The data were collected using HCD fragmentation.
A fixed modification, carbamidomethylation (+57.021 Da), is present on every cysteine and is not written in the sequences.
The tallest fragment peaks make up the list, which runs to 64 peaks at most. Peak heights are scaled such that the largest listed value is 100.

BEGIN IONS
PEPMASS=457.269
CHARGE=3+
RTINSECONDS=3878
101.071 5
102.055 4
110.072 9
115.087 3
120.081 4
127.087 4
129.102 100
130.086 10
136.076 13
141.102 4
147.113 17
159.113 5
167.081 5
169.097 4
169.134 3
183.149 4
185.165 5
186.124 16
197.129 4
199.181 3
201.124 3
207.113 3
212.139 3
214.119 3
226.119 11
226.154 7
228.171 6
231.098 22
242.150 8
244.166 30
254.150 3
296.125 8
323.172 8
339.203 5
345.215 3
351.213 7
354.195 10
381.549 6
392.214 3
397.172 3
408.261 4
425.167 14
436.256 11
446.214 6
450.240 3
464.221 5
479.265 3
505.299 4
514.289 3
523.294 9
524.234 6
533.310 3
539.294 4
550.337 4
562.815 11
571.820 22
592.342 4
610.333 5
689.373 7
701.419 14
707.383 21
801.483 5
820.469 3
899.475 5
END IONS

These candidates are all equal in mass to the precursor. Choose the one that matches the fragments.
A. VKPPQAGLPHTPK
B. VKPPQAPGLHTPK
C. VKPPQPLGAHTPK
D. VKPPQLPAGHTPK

D - VKPPQLPAGHTPK. The b and y ion matches total 8 for A, 8 for B, 9 for C and 12 for D.

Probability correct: 99%
What each peak is: 147.113 = y1 | 244.166 = y2 | 345.215 = y3 | 539.294 = y5 | 610.333 = y6 | 707.383 = y7 | 354.195 = y7^2 | 820.469 = y8 | 523.294 = y10^2 | 571.820 = y11^2 | 381.549 = y11^3 | 228.171 = b2 | 550.337 = b5 | 129.102 = y1-H2O | 130.086 = y1-NH3 | 226.154 = y2-H2O | 689.373 = y7-H2O | 514.289 = y10-H2O^2 | 562.815 = y11-H2O^2 | 533.310 = b5-NH3 | 436.256 = b9-NH3^2 | 226.119 = int(PAG) | 323.172 = int(PPQ) | 339.203 = int(PQL) | 101.071 = imm. Q | 110.072 = imm. H